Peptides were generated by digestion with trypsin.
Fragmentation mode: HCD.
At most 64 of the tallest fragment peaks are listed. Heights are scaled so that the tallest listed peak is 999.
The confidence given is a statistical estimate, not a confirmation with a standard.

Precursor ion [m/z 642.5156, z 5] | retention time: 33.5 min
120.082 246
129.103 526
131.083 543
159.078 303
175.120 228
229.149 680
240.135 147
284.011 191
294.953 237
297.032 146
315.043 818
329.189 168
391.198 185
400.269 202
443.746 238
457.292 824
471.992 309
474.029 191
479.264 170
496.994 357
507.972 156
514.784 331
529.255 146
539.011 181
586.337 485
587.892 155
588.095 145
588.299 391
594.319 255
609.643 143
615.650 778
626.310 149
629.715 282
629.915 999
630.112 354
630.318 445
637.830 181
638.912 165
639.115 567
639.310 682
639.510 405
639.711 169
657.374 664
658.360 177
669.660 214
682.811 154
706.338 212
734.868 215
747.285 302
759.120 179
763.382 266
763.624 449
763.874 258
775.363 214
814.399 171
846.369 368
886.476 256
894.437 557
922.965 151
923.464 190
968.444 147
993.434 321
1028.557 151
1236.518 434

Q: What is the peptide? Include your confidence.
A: SADSDRDVFNEKPSKEEVM(ox)AATQAEGPKR
Estimated confidence: very strong, 99%

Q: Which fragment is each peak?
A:
y1: 175.12
y3: 400.27
y4: 457.29
y4²⁺: 229.15
y5: 586.34
y6: 657.37
y6²⁺: 329.19
y8: 886.48
y8²⁺: 443.75
y9²⁺: 479.26
y10: 1028.56
y10²⁺: 514.78
y11²⁺: 588.30
y12²⁺: 637.83
y17²⁺: 922.97
y17³⁺: 615.65
y26⁵⁺: 587.89
b2: 159.08
b7: 747.29
b8: 846.37
b9: 993.43
b11: 1236.52
b12²⁺: 682.81
a2: 131.08
precursor-CH4SO⁵⁺: 629.72
precursor-H2O⁵⁺: 638.91
precursor-NH3⁵⁺: 639.12
imm(F): 120.08
y26⁵⁺ iso1: 588.10
precursor-CH4SO⁵⁺ iso1: 629.92
precursor-CH4SO⁵⁺ iso2: 630.11
precursor-CH4SO⁵⁺ iso3: 630.32
precursor-NH3⁵⁺ iso1: 639.31
precursor-NH3⁵⁺ iso2: 639.51
precursor-NH3⁵⁺ iso3: 639.71
y17²⁺ iso1: 923.46